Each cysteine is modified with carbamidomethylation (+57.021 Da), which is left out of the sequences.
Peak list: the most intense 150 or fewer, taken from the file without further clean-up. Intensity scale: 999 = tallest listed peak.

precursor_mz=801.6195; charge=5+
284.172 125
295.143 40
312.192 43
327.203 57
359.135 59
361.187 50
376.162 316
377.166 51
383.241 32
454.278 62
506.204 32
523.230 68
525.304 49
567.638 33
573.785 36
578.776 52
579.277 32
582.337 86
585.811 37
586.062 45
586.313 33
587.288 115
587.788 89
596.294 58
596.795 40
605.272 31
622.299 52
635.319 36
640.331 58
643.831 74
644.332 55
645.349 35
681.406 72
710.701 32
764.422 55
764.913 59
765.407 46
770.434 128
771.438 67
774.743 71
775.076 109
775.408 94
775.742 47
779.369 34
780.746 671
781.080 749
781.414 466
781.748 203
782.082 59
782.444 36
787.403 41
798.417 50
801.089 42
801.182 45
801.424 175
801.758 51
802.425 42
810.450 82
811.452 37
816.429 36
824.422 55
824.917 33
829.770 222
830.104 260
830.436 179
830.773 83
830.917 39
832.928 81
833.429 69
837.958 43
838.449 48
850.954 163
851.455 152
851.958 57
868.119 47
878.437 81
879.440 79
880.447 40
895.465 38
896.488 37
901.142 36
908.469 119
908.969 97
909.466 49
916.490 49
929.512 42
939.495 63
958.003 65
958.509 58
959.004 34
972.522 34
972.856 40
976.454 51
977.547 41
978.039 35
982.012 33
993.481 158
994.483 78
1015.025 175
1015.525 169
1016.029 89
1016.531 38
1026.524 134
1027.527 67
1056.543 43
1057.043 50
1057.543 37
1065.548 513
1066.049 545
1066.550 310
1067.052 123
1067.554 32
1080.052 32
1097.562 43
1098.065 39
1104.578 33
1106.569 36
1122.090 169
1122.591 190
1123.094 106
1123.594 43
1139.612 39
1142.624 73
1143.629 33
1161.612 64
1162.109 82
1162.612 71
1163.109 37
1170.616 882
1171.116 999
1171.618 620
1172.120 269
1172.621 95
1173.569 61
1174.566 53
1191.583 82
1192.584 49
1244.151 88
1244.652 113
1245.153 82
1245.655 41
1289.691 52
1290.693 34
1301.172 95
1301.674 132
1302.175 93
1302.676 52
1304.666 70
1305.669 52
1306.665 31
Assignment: NNFFVEKNPTIVNFPITNVDLREYLSEEVQAVHK
Confidence: firm, 99%
Could also be: -
Chemical formula: C182H279N47O55; Theoretical neutral mass: 4003.0480 Da; Error: +3.3 ppm; Intensity explained: 82%; Measured neutral mass: 4003.061 Da; Stretches of unproven order: N1-F3, E6-N8, P9-T10, L21-Y24, H33-K34
Peak assignments: y2 at 284.172, y3 at 383.241, y4 at 454.278, y5 at 582.337, y6 at 681.406, y7 at 810.450, y8 at 939.495, y9 at 1026.524, y10 at 1139.612, y14²⁺ at 850.954, y14³⁺ at 567.638, y15²⁺ at 908.469, y16²⁺ at 958.003, y17²⁺ at 1015.025, y18²⁺ at 1065.548, y18³⁺ at 710.701, y19²⁺ at 1122.090, y20²⁺ at 1170.616, y20³⁺ at 780.746, y21²⁺ at 1244.151, y21³⁺ at 829.770, y22²⁺ at 1301.172, b3 at 376.162, b4 at 523.230, b5 at 622.299, b8 at 993.481, b10 at 1191.583, b10²⁺ at 596.294, b11 at 1304.666, b14²⁺ at 832.928, y18-H2O²⁺ at 1056.543, y20-H2O²⁺ at 1161.612, b3-NH3 at 359.135, b4-NH3 at 506.204, b5-NH3 at 605.272, b8-NH3 at 976.454, b10-H2O at 1173.569, b10-H2O²⁺ at 587.288, b11-H2O²⁺ at 643.831, b14-NH3²⁺ at 824.422, FF internal at 295.143, PTI internal at 312.192, IVN internal at 327.203, VNF internal at 361.187, PTIVN internal at 525.304, PITNVD internal at 640.331, b3 iso1 at 377.166, b10-H2O²⁺ iso1 at 587.788, b10²⁺ iso1 at 596.795, b11-H2O²⁺ iso1 at 644.332, y20³⁺ iso1 at 781.080, y20³⁺ iso2 at 781.414, y20³⁺ iso3 at 781.748, y7 iso1 at 811.452, b14-NH3²⁺ iso1 at 824.917, y21³⁺ iso1 at 830.104, y21³⁺ iso2 at 830.436, y21³⁺ iso3 at 830.773, b14²⁺ iso1 at 833.429, y14²⁺ iso1 at 851.455, y14²⁺ iso2 at 851.958, y15²⁺ iso1 at 908.969, y15²⁺ iso2 at 909.466, y16²⁺ iso1 at 958.509, y16²⁺ iso2 at 959.004, b8 iso1 at 994.483, y17²⁺ iso1 at 1015.525, y17²⁺ iso2 at 1016.029, y17²⁺ iso3 at 1016.531, y9 iso1 at 1027.527, y18-H2O²⁺ iso1 at 1057.043, y18-H2O²⁺ iso2 at 1057.543, y18²⁺ iso1 at 1066.049, y18²⁺ iso2 at 1066.550, y18²⁺ iso3 at 1067.052, y19²⁺ iso1 at 1122.591, y19²⁺ iso2 at 1123.094, y19²⁺ iso3 at 1123.594, y20-H2O²⁺ iso1 at 1162.109, y20-H2O²⁺ iso2 at 1162.612, y20-H2O²⁺ iso3 at 1163.109, y20²⁺ iso1 at 1171.116, y20²⁺ iso2 at 1171.618, y20²⁺ iso3 at 1172.120, b10-H2O iso1 at 1174.566, b10 iso1 at 1192.584, y21²⁺ iso1 at 1244.652, y21²⁺ iso2 at 1245.153, y21²⁺ iso3 at 1245.655, y22²⁺ iso1 at 1301.674, y22²⁺ iso2 at 1302.175, y22²⁺ iso3 at 1302.676, b11 iso1 at 1305.669, b11 iso2 at 1306.665

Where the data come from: Organism(s): Homo sapiens. Recorded for this sample: strain: HEK293T; material: cells; treatment: MAGED2 R446C bait; genotype: MAGED2 R446C. The enzyme used for digestion was trypsin. For these spectra the fragmentation method was HCD.